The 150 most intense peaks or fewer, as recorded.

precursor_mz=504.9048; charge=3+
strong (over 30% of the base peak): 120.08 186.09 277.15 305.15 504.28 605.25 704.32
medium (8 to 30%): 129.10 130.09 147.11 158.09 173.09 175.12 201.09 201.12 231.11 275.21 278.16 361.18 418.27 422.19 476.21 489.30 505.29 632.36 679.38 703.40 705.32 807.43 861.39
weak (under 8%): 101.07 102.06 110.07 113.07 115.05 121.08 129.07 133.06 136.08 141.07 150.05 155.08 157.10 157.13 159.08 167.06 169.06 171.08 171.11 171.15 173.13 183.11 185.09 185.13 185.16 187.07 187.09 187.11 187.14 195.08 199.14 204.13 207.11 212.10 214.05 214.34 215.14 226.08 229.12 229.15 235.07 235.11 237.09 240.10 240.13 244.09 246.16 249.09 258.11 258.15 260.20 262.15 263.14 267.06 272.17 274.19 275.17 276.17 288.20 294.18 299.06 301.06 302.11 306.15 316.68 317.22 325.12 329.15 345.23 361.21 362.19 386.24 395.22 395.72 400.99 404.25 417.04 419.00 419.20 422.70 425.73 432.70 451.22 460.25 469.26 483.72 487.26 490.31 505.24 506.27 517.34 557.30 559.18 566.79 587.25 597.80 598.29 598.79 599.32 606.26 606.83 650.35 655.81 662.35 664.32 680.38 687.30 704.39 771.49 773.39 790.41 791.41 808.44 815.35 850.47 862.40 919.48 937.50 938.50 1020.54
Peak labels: 147.11 is y1 | 275.21 is y2 | 404.25 is y3 | 517.34 is y4 | 632.36 is y5 | 316.68 is y5(2+) | 703.40 is y6 | 850.47 is y7 | 425.73 is y7(2+) | 937.50 is y8 | 469.26 is y8(2+) | 664.32 is y11(2+) | 186.09 is b2 | 129.10 is y1-18 | 130.09 is y1-17 | 386.24 is y3-18 | 919.48 is y8-18 | 460.25 is y8-18(2+) | 1020.54 is y9-64 | 597.80 is y10-18(2+) | 598.29 is y10-17(2+) | 655.81 is y11-17(2+) | 169.06 is b2-17 | 559.18 is b5-17 | 158.09 is a2 | 101.07 is imm(Q) | 102.06 is imm(E) | 120.08 is imm(F) | 121.08 is imm(F) isotope | 187.09 is b2 isotope | 598.79 is y10-17(2+) isotope | 938.50 is y8 isotope
Interpretation: NADQM(+15.99)SFADIEKK - very strong, 99%
Error: -0.0 ppm
Matched intensity: 26%
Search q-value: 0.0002
Neutral mass: 1511.693 Da

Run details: Proteins were cut into peptides with trypsin. These spectra were measured on Q Exactive HF.